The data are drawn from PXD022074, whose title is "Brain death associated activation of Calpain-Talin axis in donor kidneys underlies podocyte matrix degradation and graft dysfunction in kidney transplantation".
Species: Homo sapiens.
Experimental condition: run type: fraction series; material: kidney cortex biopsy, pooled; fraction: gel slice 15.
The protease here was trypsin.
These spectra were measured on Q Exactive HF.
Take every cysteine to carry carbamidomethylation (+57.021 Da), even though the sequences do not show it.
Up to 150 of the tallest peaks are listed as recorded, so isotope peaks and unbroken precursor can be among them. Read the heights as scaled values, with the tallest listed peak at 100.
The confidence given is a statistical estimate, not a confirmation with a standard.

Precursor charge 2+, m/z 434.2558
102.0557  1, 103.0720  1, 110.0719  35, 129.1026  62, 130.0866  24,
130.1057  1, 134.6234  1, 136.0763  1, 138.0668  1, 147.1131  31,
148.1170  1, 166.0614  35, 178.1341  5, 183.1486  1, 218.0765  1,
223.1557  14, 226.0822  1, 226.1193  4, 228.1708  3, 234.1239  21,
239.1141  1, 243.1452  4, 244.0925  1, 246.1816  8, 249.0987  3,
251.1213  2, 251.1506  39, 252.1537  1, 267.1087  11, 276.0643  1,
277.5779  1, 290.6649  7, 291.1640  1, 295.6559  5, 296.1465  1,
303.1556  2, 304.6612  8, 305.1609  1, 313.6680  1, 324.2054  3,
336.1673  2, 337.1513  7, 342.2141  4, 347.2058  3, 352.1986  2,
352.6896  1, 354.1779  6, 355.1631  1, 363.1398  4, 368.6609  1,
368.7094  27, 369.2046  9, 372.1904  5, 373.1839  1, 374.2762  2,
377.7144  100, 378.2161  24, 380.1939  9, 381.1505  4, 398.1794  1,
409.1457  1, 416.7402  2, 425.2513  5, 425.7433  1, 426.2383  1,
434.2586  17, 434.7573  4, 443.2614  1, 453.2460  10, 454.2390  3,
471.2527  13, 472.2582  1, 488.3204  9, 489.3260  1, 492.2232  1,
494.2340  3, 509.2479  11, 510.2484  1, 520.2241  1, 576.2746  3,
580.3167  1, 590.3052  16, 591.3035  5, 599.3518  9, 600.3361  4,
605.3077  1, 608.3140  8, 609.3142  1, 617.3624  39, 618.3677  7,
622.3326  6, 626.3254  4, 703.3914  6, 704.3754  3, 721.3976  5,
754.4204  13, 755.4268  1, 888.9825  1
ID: IHENKVK
Confidence in the match: very strong
PTMs: none
Calculated monoisotopic mass: 866.4974 Da
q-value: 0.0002
Protein: Asporin (ASPN, Q9BXN1)
Neutral mass: 866.497 Da
Order not shown by the fragments: none
Annotated peaks: 102.0557 = E immonium | 110.0719 = H immonium | 129.1026 = y1-H2O | 130.0866 = y1-NH3 | 130.1057 = y1-H2O isotope | 147.1131 = y1 | 148.1170 = y1 isotope | 223.1557 = a2 | 226.0822 = int EN-H2O | 228.1708 = y2-H2O | 239.1141 = int HE-CO | 243.1452 = int NK | 244.0925 = int EN | 246.1816 = y2 | 249.0987 = int HE-H2O | 251.1506 = b2 | 252.1537 = b2 isotope | 267.1087 = int HE | 303.1556 = b5-NH3 2+ | 342.2141 = int NKV | 352.1986 = a3 | 352.6896 = b6-NH3 2+ | 354.1779 = int ENK-H2O | 363.1398 = int HEN-H2O | 368.7094 = y6-H2O 2+ | 369.2046 = y6-NH3 2+ | 372.1904 = int ENK | 374.2762 = y3 | 377.7144 = y6 2+ | 378.2161 = y6 2+ isotope | 380.1939 = b3 | 381.1505 = int HEN | 425.2513 = precursor-H2O 2+ | 425.7433 = precursor-NH3 2+ | 434.2586 = precursor 2+ | 434.7573 = precursor 2+ isotope | 488.3204 = y4 | 489.3260 = y4 isotope | 494.2340 = b4 | 509.2479 = int HENK | 510.2484 = int HENK isotope | 599.3518 = y5-H2O | 600.3361 = y5-NH3 | 605.3077 = b5-NH3 | 617.3624 = y5 | 618.3677 = y5 isotope | 622.3326 = b5 | 703.3914 = b6-H2O | 704.3754 = b6-NH3 | 721.3976 = b6 | 754.4204 = y6 | 755.4268 = y6 isotope